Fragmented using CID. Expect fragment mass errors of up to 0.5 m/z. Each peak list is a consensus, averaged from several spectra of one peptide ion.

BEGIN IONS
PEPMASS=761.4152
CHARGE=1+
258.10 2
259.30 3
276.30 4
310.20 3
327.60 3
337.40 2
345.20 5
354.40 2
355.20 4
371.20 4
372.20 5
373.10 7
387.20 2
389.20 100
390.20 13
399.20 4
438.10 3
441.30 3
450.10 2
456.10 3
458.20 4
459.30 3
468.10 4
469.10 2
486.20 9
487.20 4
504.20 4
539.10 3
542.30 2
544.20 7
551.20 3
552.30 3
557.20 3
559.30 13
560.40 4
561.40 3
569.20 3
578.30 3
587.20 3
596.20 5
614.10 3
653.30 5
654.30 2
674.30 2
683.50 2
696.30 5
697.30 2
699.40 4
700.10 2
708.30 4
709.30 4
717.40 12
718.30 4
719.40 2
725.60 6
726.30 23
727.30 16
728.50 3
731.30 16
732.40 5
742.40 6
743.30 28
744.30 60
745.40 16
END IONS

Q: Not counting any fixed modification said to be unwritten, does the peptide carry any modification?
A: No reportable modification.

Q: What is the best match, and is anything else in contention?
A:
1. SLGDITR: 99%

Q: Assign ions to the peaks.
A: 389.20 (y3+), 559.30 (a6+), 486.20 (b5+ or y4-H2O+), 743.30 (precursor-H2O+), 744.30 (precursor-NH3+), 390.20 (y3+ isotope)

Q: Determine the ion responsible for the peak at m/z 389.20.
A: m/z 389.20 corresponds to y3+, i.e. the last 3 residues (ITR), charge 1+.

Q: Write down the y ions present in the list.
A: y3.